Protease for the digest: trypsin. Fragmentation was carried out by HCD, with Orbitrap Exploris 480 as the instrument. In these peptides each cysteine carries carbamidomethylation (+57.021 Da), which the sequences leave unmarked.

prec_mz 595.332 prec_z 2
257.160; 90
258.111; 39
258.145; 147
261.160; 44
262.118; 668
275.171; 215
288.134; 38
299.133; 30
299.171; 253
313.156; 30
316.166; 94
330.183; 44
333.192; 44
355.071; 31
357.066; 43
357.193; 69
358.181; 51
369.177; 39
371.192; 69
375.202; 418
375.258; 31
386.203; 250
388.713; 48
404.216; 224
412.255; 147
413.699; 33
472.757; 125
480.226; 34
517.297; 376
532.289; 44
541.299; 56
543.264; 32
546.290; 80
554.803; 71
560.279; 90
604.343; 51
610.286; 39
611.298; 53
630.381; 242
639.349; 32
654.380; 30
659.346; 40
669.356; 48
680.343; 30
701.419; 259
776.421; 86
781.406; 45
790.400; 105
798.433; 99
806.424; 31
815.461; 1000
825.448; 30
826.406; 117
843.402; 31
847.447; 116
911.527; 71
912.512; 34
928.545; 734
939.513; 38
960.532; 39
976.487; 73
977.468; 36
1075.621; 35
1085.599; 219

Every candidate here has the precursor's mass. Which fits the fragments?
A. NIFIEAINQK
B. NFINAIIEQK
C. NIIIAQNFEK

Option: B; peptide: NFINAIIEQK. Count the b and y ions that match: 4 for A, 11 for B and 1 for C.

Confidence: 99%
Peak labels:
mz,ion
257.16,y2-H2O
258.15,y2-NH3
261.16,int FI
262.12,b2
275.17,y2
299.17,int INA
357.19,b3-H2O
371.19,int IEQ
375.20,b3
386.20,y3-H2O
404.22,y3
412.26,int INAI
517.30,y4
532.29,a5
560.28,b5
630.38,y5
701.42,y6
798.43,y7-NH3
815.46,y7
911.53,y8-NH3
928.55,y8
1075.62,y9